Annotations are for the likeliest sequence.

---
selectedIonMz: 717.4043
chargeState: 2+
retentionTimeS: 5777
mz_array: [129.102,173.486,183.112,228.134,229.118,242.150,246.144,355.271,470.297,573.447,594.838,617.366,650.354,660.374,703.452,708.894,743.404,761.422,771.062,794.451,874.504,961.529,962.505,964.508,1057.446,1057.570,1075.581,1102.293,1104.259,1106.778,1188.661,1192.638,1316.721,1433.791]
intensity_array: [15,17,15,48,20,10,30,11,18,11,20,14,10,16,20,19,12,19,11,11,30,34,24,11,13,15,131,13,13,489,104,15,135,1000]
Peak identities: 246.144 = y2; 964.508 = y9; 355.271 = b3; 470.297 = b4; 617.366 = b5; 761.422 = b7; 874.504 = b8; 961.529 = b9; 1075.581 = b10; 1188.661 = b11; 594.838 = b11(2+); 1316.721 = b12; 228.134 = y2-18; 229.118 = y2-17; 743.404 = b7-18; 1057.570 = b10-18; 650.354 = b12-17(2+); 708.894 = precursor-17(2+); 1433.791 = precursor
Match: KLLDFGSLSNLQV
Chance of being right: 99%
Lower-ranked matches: -
Mods: none
Monoisotopic mass: 1432.7926 Da
Cleavages seen: 9 of 12
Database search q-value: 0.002
Protein: Small ribosomal subunit protein eS17 (RPS17, P08708)
Protein positions: 107-119
Organism: Homo sapiens
Measured neutral mass: 1432.794 Da

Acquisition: The biological material was derived from Homo sapiens. Conditions of this sample: run type: fraction series; strain: SK-N-MC expressing HLA-A*02:01; material: cells; health: Ewing sarcoma; treatment: untreated; extract: HLA class I peptides (bb7.2 immunoprecipitation); fraction: 8. Enzyme field: none; sample not digested. The instrument used was Orbitrap Fusion.